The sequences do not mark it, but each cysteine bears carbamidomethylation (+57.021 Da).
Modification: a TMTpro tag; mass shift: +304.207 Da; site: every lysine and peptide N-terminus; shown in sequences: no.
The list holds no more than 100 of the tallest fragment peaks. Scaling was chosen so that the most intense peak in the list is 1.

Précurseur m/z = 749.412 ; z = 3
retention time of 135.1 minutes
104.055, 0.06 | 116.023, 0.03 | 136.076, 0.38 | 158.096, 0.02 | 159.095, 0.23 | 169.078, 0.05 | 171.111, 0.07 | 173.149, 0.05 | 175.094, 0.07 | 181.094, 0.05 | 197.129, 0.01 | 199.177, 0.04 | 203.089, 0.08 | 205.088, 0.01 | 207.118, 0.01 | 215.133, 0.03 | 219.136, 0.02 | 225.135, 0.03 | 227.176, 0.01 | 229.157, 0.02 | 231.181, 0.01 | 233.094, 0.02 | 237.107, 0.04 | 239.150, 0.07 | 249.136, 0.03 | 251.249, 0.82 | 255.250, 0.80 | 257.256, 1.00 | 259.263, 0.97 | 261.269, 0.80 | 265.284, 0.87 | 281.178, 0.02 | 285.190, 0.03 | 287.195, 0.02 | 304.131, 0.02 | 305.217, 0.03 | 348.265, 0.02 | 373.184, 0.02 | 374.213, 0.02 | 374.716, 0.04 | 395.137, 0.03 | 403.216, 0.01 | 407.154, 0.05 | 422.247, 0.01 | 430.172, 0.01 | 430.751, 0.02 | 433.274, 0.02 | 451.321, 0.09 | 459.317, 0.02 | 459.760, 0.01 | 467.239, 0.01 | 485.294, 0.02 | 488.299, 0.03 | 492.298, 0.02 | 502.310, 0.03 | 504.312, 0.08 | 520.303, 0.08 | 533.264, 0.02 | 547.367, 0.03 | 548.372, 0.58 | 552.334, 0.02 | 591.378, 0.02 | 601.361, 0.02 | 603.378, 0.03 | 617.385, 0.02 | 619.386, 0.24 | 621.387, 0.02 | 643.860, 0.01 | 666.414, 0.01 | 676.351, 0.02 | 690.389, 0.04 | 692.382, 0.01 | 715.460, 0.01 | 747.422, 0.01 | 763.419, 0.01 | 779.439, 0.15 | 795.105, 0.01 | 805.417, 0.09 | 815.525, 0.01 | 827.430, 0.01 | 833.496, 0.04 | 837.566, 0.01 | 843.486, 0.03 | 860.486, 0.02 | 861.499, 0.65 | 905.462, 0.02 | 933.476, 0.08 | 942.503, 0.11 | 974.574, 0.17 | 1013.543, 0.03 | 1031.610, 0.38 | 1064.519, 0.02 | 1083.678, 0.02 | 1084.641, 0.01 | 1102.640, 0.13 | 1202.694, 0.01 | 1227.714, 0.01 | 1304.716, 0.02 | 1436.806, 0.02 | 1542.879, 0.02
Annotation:
* 451.321 = y1 +K
* 548.372 = y2 +P
* 779.439 = y4 +CA
* 942.503 = y5 +Y
* 1013.543 = y6 +A
* 433.274 = b2 +AG
* 520.303 = b3 +S
* 861.499 = b6 +VEL
* 974.574 = b7 +L
* 1031.610 = b8 +G
* 1102.640 = b9 +A
* 1304.716 = b11 +MA
* 805.417 = y12-H2O^2
* 601.361 = b4-H2O
* 843.486 = b6-H2O
* 1084.641 = b9-H2O
* 395.137 = int. AYC
* 104.055 = imm M
* 136.076 = imm Y
Candidate peptides:
#1 AGSVELLGAMAYCAPK (confidence 99%)
Elemental formula: C87[13C]14H166N20[15N]4O28S2
Explained intensity: 28%
Cleavages seen: 11 of 15
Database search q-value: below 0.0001
Residues whose order the peaks leave open: A1-G2, V4-L6, C13-A14

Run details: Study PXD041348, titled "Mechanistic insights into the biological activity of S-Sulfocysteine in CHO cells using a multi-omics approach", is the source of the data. The sample comes from Cricetulus griseus. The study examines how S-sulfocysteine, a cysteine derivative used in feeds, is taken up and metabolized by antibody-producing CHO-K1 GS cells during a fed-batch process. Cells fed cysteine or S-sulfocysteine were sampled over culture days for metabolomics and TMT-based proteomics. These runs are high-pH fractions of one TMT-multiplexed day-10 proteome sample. Proteolytic enzyme: trypsin. Instrument | timsTOF Pro.